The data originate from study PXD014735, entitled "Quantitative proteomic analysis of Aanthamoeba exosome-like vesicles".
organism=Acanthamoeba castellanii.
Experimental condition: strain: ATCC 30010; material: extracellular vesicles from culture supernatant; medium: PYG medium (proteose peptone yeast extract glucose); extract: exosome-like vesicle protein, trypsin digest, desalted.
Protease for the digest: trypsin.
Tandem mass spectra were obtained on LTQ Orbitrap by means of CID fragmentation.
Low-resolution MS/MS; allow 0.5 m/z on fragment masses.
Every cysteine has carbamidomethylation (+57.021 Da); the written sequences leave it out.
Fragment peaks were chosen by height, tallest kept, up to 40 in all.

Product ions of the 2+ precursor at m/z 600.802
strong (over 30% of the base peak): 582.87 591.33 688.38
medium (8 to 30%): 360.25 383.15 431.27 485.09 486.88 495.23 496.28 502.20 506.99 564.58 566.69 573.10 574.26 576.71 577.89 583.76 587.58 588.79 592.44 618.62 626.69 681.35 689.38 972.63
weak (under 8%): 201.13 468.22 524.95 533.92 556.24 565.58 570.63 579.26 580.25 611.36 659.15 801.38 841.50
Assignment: EVGNLDAAANAR, probability 99%
Modifications: none
Formula: C48H81N17O19
Calculated monoisotopic mass: 1199.5895 Da
Intensity explained: 45%
Bond coverage: 7 of 11
From protein: Vinculin (ACA1_232820, L8H0Z3)
Location: 281-292
Species: Acanthamoeba castellanii
Residues the ladder does not order: E1-V2, G3-N4, N10-R12
Fragment assignments:
591.33  precursor-H2O++
688.38  y7
573.10  y6
495.23  b5-H2O
486.88  y10++
383.15  b4-NH3
360.25  y3
502.20  y5
972.63  y10
431.27  y4
681.35  b7-H2O
689.38  y7 isotope
556.24  y6-NH3
841.50  b9
801.38  y8
201.13  a2
611.36  b6-NH3